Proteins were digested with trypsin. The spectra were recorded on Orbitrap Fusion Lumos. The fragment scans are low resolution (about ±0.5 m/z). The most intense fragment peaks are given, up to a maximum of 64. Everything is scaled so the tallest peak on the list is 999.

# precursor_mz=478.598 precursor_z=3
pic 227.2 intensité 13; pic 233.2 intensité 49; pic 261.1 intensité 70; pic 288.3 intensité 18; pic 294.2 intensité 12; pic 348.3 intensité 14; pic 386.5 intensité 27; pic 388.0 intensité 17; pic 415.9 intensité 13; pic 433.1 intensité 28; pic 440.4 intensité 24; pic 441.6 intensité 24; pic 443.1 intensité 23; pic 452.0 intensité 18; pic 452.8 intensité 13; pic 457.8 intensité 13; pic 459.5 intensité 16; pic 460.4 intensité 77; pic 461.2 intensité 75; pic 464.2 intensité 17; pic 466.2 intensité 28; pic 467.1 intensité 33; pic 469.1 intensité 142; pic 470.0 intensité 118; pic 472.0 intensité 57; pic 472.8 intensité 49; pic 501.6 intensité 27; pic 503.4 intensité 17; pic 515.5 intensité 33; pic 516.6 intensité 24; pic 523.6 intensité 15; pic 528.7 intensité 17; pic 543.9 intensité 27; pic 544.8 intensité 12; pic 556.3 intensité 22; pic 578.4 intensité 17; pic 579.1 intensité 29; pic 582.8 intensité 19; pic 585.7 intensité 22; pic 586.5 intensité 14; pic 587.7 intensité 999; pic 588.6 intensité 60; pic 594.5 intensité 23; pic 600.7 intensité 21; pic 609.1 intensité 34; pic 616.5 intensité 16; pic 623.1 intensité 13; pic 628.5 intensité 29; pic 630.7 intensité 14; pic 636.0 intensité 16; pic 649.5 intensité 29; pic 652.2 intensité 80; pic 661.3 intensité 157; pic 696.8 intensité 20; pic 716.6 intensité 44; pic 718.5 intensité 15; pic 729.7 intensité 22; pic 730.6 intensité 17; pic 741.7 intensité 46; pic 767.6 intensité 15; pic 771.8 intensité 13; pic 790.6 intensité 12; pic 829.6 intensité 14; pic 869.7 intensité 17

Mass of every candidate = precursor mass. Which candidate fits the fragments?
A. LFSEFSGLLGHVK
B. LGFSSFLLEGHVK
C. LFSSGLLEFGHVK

The answer is C.

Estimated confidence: firm, 99%
Marked peaks: 233.2 = a2+, 440.4 = y4+, 472.0 = y8++, 543.9 = y10++, 587.7 = y11++ or y5+, 661.3 = y12++, 716.6 = y6+